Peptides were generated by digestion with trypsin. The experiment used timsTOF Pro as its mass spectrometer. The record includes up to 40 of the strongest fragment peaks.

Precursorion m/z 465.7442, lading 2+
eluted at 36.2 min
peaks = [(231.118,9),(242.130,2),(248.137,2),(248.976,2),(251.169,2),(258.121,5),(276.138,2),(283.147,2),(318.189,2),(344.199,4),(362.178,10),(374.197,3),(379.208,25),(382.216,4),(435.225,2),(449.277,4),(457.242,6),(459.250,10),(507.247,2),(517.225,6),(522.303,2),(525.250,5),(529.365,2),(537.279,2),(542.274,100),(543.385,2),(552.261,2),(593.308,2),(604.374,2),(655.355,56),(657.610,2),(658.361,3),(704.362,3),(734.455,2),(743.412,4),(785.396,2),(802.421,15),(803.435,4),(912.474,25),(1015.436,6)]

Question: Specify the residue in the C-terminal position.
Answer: R = arginine.

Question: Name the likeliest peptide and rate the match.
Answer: QFIYFGR - 98%

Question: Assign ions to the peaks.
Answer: 248.137 -> a2, 258.121 -> b2-H2O, 276.138 -> b2, 362.178 -> y3-NH3, 379.208 -> y3, 525.250 -> y4-NH3, 542.274 -> y4, 655.355 -> y5, 785.396 -> y6-NH3, 802.421 -> y6

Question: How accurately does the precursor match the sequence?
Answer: The expected m/z is 465.7452, making the error -2.2 ppm.

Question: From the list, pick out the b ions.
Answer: b2.

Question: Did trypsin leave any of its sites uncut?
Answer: Zero missed sites.